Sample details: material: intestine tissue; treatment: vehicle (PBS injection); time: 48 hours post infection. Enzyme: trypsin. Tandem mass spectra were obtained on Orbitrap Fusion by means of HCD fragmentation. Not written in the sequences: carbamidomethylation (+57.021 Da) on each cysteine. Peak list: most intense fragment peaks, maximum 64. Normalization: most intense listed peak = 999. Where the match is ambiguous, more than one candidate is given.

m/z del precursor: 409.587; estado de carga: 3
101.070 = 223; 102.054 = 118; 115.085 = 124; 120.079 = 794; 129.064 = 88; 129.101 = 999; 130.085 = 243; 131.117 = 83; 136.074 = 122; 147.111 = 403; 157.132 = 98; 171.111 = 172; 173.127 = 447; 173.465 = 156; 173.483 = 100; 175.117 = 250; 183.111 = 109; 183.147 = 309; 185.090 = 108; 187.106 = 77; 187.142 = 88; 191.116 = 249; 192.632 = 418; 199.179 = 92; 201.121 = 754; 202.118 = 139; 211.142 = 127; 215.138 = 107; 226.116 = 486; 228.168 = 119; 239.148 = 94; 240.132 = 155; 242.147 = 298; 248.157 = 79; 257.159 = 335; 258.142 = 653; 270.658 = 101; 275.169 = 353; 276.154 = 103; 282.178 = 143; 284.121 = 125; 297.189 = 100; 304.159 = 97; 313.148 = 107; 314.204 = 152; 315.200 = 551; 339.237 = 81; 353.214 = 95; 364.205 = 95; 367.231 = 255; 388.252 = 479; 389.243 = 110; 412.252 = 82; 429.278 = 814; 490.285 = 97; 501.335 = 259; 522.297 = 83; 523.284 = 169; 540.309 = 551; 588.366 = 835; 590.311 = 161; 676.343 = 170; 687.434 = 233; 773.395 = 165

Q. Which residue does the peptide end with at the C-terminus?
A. K, that is, lysine.

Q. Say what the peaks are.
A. Q immonium = 101.070; y1-H2O = 129.101; y1-NH3 = 130.085; y1 = 147.111; b2-NH3 = 211.142; b2 = 228.168; y2-H2O = 257.159; y2-NH3 = 258.142; b5²⁺ = 270.658; y2 = 275.169; b3-H2O = 297.189; SPQ internal = 313.148; SLL internal = 314.204; b3 = 315.200; y3 = 388.252; b4 = 412.252; y4 = 501.335; b5-H2O = 522.297; b5-NH3 = 523.284; b5 = 540.309; y5 = 588.366; y6 = 687.434

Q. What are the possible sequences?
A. KVSPQVSLLQK, near certain, 99%

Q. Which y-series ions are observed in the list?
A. y1, y2, y3, y4, y5 and y6.

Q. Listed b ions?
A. b2, b3, b4 and b5.